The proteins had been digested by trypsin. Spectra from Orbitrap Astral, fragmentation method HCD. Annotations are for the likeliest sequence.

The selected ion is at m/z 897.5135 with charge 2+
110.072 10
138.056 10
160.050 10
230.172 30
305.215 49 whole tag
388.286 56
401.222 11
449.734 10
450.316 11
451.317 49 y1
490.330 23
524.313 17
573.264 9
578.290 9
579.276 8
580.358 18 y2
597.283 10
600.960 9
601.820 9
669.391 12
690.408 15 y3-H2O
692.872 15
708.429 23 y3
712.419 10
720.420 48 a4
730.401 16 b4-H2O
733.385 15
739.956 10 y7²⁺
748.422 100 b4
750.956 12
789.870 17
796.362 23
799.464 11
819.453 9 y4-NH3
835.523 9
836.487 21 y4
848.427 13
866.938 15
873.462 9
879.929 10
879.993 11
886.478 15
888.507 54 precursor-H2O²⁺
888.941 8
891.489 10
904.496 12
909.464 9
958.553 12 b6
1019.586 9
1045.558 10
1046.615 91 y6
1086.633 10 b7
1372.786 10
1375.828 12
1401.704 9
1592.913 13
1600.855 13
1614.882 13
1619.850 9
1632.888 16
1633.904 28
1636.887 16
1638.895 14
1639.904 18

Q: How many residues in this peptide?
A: 10 residues.

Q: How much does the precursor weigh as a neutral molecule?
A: 1793.012 Da, obtained as 2 × (m/z − 1.00728).

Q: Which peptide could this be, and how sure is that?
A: EEGK[TMTpro]PLQQEK[TMTpro] (high)

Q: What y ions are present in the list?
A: y1, y2, y3, y4, y6 and y7.

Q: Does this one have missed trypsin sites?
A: None present.